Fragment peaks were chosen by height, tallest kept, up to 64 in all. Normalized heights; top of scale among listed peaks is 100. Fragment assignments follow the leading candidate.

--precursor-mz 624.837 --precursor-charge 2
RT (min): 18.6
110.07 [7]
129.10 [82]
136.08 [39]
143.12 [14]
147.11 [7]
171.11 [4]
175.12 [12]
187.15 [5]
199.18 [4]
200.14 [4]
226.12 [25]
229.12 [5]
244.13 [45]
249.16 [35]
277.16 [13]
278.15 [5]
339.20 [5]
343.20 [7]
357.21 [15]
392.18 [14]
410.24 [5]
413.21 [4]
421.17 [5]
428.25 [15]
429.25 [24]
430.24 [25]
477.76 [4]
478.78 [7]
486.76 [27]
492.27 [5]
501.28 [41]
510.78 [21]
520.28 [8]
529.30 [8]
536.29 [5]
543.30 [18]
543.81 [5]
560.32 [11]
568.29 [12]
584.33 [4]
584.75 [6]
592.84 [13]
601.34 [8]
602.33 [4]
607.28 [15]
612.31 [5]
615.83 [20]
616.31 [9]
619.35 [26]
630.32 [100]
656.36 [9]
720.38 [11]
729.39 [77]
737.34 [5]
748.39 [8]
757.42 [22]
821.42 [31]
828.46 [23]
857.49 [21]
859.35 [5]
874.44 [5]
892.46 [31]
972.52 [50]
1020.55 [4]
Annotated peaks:
175.12,y1 +R
492.27,y4 +M(+15.99)LG
607.28,y5 +D
720.38,y6 +I
821.42,y7 +T
892.46,y8 +A
1020.55,y9 +K
510.78,y9++
568.29,y10++ +D
229.12,b2 +LD
357.21,b3 +K
428.25,b4 +A
529.30,b5 +T
757.42,b7 +ID
543.30,y5-CH4SO
828.46,y8-CH4SO
874.44,y8-H2O
478.78,y9-CH4SO++
536.29,y10-CH4SO++
339.20,b3-H2O
410.24,b4-H2O
592.84,p-CH4SO++
615.83,p-H2O++
616.31,p-NH3++
Proposed sequence: LDKATIDM(+15.99)LGR
Confidence: 0.99
PTMs: oxidation on M8
Elemental formula: C52H93N15O18S
Calculated monoisotopic mass: 1247.6544 Da
Share of listed intensity explained: 28%
Backbone bonds with an ion: 8 of 10
From protein: Chaperonin GroEL (groEL, A0A1M6E6S5)
Precursor neutral mass: 1247.659 Da
Order not fixed by the main ion series: M8-G10

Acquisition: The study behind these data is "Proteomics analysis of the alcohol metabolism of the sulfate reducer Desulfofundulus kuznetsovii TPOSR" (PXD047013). This one is from Desulfofundulus sp. TPOSR. The study asks which enzymes a newly isolated thermophilic sulfate reducer uses to oxidise methanol, since its methyl transferase operon is incomplete. Cells were grown with sulfate and methanol, ethanol or lactate as electron donor, in medium with or without cobalt and vitamin B12, and whole-cell proteomes were compared by label-free quantification. Experimental condition: strain: TPOSR (DSM 110707); genome: GCF_011393055.1; material: cells; treatment: lactate (20 mM) as electron donor; time: mid-exponential phase. Cleavage enzyme: trypsin. Instrument used: Orbitrap Exploris 480. Fragmentation used: HCD.